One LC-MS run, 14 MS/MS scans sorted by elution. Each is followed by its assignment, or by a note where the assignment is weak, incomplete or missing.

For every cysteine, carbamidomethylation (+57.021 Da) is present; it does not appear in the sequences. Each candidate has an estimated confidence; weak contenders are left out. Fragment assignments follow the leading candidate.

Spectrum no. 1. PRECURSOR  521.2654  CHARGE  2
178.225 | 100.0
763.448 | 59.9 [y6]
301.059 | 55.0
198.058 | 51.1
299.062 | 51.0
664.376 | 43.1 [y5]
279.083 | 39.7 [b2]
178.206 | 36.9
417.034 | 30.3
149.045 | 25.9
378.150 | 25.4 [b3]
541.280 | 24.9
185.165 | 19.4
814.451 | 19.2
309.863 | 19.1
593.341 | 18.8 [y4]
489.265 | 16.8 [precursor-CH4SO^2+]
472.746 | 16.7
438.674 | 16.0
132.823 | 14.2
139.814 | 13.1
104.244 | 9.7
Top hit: M[+15.9949]MVAGFK[+114.0429]K
Estimated confidence: 0.40
Runners-up: MM[+15.9949]VAGFK[+114.0429]K (0.30); M[+15.9949]MVAGFKK[+114.0429] (0.15)
Source protein: Heterogeneous nuclear ribonucleoprotein U (HNRNPU, Q00839)
Precursor neutral mass: 1040.516 Da

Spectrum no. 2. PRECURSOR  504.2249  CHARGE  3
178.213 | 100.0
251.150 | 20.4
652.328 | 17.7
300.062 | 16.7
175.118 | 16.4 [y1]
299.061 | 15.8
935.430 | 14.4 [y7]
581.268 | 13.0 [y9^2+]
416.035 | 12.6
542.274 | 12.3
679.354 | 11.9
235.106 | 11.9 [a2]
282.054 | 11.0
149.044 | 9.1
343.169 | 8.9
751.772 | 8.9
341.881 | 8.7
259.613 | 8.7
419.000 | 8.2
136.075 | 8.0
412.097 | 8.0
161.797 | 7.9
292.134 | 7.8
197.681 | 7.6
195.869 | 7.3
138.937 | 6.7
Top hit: FDSPESAEK[+114.0429]ACR
Estimated confidence: 0.90
Mods: a diglycine remnant of ubiquitin on K9
Elemental formula: C61H95N19O24S
Calculated monoisotopic mass: 1509.6518 Da
Matched intensity: 15%
Cleavages seen: 3 of 11
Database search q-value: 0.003
Source protein: Myelin expression factor 2 (MYEF2, Q9P2K5)
Precursor neutral mass: 1509.653 Da
Residues the ladder does not order: F1-S3, P4-E5, S6-C11

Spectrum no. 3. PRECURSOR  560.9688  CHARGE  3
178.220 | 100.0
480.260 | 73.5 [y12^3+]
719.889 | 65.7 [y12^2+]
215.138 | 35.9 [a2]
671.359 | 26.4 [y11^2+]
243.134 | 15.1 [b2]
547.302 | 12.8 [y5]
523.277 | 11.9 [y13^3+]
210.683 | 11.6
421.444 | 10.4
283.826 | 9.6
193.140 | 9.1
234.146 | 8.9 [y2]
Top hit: LEPSNK[+114.0429]TIHAELSK
Estimated confidence: 0.90
Mods: a diglycine remnant of ubiquitin on K6
Elemental formula: C72H121N21O25
Calculated monoisotopic mass: 1679.8842 Da
Matched intensity: 64%
Cleavages seen: 5 of 13
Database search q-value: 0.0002
Source protein: Peptidyl-prolyl cis-trans isomerase FKBP8 (FKBP8, Q14318)
Precursor neutral mass: 1679.885 Da
Residues the ladder does not order: S4-H9, A10-L12, S13-K14

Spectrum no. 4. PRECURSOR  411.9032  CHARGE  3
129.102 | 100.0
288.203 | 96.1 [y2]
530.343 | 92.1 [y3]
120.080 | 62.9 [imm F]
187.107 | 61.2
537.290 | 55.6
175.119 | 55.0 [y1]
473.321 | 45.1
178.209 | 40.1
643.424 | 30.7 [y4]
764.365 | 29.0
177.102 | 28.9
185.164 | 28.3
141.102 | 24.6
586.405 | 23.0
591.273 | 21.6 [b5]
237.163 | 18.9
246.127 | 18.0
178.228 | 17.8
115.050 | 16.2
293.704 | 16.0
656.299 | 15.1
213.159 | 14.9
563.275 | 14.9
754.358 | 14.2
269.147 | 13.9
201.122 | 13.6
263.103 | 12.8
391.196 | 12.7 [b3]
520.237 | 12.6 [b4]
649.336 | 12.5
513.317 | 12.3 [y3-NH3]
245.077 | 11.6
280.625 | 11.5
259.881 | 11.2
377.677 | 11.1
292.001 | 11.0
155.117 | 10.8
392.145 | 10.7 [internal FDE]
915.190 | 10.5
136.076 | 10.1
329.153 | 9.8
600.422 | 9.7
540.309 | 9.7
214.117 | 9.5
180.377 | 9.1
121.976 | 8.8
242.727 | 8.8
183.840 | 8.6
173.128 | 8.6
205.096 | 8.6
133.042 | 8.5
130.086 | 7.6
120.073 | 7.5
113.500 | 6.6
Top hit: KFDEALK[+114.0429]LR
Estimated confidence: 0.99
Mods: a diglycine remnant of ubiquitin on K7
Elemental formula: C55H92N16O16
Calculated monoisotopic mass: 1232.6877 Da
Matched intensity: 33%
Cleavages seen: 6 of 8
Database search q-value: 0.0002
Source protein: ATP-dependent 6-phosphofructokinase, muscle type (PFKM, P08237)
Precursor neutral mass: 1232.688 Da
Residues the ladder does not order: K1-D3

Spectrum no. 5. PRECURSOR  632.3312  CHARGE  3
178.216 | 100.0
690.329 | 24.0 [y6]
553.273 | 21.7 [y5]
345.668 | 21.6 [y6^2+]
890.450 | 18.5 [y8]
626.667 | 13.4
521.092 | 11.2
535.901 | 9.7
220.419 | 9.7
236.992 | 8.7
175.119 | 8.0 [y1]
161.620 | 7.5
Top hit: KDIK[+114.0429]GSYVSIHSSGFR
Estimated confidence: 0.55
Runners-up: K[+114.0429]DIKGSYVSIHSSGFR (0.35)
Source protein: ATP-dependent RNA helicase DDX39A (DDX39A, O00148)
Precursor neutral mass: 1893.972 Da

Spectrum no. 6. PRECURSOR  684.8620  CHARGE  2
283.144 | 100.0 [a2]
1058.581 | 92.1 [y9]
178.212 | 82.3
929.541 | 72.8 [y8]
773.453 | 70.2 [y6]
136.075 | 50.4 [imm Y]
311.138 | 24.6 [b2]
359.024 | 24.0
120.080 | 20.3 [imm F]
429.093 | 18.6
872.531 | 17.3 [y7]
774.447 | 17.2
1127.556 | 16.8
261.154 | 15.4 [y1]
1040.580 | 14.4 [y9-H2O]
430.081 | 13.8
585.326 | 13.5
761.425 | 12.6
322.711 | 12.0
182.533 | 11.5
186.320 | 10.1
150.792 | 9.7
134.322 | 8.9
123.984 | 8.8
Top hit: YFEGVSPKSLK[+114.0429]
Estimated confidence: 0.95
Runners-up: YFEGVSPK[+114.0429]SLK (0.05)
Mods: a diglycine remnant of ubiquitin on K11
Elemental formula: C63H97N15O19
Calculated monoisotopic mass: 1367.7085 Da
Matched intensity: 65%
Cleavages seen: 5 of 10
Source protein: DNA-dependent protein kinase catalytic subunit (PRKDC, P78527)
Precursor neutral mass: 1367.709 Da
Residues the ladder does not order: Y1-F2, S6-L10

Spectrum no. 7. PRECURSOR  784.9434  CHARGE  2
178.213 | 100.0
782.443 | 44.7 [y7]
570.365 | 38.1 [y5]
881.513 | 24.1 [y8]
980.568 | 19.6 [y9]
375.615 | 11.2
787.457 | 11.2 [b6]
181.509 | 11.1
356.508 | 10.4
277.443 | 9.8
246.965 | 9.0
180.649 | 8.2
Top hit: FAQK[+114.0429]VVPDPNVIK
Estimated confidence: 0.90
Mods: a diglycine remnant of ubiquitin on K4
Elemental formula: C72H117N19O20
Calculated monoisotopic mass: 1567.8722 Da
Matched intensity: 46%
Cleavages seen: 4 of 12
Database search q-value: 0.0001
Precursor neutral mass: 1567.872 Da
Residues the ladder does not order: F1-K4, P7-D8, P9-K13

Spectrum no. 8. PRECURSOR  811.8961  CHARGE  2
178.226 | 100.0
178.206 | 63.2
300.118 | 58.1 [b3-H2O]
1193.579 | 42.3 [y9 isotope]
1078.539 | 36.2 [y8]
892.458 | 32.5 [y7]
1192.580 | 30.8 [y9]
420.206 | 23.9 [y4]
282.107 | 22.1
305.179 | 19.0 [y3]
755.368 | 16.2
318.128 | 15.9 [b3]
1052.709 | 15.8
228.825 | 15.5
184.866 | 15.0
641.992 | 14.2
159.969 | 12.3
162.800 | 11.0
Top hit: DTTLNWK[+114.0429]MVDASK
Estimated confidence: 0.99
Mods: a diglycine remnant of ubiquitin on K7
Elemental formula: C69H111N19O24S
Calculated monoisotopic mass: 1621.7770 Da
Matched intensity: 48%
Cleavages seen: 6 of 12
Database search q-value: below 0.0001
Source protein: Thymidylate kinase (DTYMK, P23919)
Precursor neutral mass: 1621.778 Da
Residues the ladder does not order: D1-T3, K7-V9, A11-K13

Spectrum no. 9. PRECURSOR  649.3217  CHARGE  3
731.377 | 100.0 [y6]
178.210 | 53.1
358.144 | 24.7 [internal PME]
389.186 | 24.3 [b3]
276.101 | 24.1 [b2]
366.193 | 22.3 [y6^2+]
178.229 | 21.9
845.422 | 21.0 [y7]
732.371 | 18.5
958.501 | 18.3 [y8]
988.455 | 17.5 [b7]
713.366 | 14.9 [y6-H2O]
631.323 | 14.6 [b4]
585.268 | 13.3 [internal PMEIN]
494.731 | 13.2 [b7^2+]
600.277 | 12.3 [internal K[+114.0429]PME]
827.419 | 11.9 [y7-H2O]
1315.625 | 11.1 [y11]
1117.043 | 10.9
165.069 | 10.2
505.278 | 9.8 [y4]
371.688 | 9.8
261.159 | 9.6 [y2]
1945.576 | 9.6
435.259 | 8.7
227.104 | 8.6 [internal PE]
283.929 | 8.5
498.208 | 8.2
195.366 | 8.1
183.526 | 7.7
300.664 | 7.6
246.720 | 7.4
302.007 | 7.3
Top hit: M[+15.9949]QLK[+114.0429]PMEINPEMLNK
Estimated confidence: 0.99
Mods: oxidation on M1 and a diglycine remnant of ubiquitin on K4
Elemental formula: C82H140N22O26S3
Calculated monoisotopic mass: 1944.9471 Da
Matched intensity: 65%
Cleavages seen: 8 of 14
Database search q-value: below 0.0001
Source protein: Ubiquitin carboxyl-terminal hydrolase isozyme L1 (UCHL1, P09936)
Precursor neutral mass: 1944.943 Da
Residues the ladder does not order: M1-Q2, P5-E7, P10-E11, M12-L13, N14-K15

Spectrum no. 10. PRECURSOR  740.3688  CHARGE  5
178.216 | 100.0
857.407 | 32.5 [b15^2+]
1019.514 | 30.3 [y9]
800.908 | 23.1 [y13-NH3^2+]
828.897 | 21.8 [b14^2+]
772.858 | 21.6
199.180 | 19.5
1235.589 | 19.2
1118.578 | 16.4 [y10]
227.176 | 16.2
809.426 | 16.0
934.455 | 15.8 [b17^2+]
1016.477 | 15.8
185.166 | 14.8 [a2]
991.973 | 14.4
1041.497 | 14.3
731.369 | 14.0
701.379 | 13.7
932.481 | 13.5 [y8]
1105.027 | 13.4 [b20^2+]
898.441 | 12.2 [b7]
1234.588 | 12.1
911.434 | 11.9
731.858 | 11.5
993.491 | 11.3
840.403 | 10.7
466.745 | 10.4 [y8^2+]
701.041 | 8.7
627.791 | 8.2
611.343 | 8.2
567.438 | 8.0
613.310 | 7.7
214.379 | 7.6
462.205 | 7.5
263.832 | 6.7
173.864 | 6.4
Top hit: VLQHYQESDKGEELGPGNVQK[+114.0429]EVSSSFDHVIK
Estimated confidence: 0.90
Mods: a diglycine remnant of ubiquitin on K21
Elemental formula: C160H249N45O56
Calculated monoisotopic mass: 3696.8020 Da
Matched intensity: 34%
Cleavages seen: 8 of 31
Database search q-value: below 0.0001
Source protein: Mitochondrial carrier homolog 2 (MTCH2, Q9Y6C9)
Precursor neutral mass: 3696.808 Da
Residues the ladder does not order: V1-E7, S8-L14, P16-G17, N18-Q20, K21-E22, S25-K32

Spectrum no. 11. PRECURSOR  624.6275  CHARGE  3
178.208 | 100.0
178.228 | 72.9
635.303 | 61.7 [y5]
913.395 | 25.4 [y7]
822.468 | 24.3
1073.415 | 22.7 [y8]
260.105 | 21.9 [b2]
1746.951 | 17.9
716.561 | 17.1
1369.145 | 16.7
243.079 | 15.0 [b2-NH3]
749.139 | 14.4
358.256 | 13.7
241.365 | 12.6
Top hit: MQLAK[+114.0429]LCYDPDFEK
Estimated confidence: 0.90
Mods: a diglycine remnant of ubiquitin on K5
Elemental formula: C82H126N20O26S2
Calculated monoisotopic mass: 1870.8594 Da
Matched intensity: 34%
Cleavages seen: 4 of 13
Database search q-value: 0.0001
Source protein: Glutathione S-transferase Mu 2 (GSTM2, P28161)
Precursor neutral mass: 1870.861 Da
Residues the ladder does not order: M1-Q2, L3-L6, Y8-D9, P10-K14

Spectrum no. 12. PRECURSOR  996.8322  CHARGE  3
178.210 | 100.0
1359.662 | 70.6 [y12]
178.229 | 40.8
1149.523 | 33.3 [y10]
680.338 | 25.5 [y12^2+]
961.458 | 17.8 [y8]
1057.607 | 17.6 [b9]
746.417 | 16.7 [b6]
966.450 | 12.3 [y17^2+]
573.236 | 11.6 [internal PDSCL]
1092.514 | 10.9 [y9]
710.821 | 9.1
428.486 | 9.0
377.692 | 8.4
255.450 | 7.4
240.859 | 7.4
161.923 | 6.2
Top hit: IYK[+114.0429]VGAPTIPDSCLPLGMSQEDNQLK
Estimated confidence: 0.60
Precursor neutral mass: 2987.475 Da

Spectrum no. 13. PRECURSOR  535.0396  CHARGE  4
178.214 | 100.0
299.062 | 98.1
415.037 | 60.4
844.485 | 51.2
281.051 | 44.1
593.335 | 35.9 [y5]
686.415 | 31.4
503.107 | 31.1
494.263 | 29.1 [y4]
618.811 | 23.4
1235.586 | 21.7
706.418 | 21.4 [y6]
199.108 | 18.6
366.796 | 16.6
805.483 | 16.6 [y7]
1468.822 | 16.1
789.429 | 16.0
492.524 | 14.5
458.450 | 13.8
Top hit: K[+114.0429]GPEFTKDFAPVIVEAFK
Estimated confidence: 0.50
Runners-up: KGPEFTK[+114.0429]DFAPVIVEAFK (0.40)
Source protein: Regulation of nuclear pre-mRNA domain-containing protein 1A (RPRD1A, Q96P16)
Precursor neutral mass: 2136.129 Da

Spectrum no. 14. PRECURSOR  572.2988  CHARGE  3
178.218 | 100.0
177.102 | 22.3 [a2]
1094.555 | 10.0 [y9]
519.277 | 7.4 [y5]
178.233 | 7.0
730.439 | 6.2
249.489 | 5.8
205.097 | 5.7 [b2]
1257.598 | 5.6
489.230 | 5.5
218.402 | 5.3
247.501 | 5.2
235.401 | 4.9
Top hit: GFGFVLFK[+114.0429]DAASVDK
Estimated confidence: 0.60
Precursor neutral mass: 1713.875 Da

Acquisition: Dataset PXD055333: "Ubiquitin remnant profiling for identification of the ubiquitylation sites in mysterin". This sample is of Homo sapiens origin. Sample details: strain: HEK293T; material: cells; genotype: mysterin RING finger and ATPase mutant (H4014N/K2426A/K2775A) overexpression; extract: K-ε-GG ubiquitin remnant peptide enrichment. Proteolysis was carried out with trypsin. The measurements used Orbitrap Fusion Lumos as the mass spectrometer and HCD for fragmentation.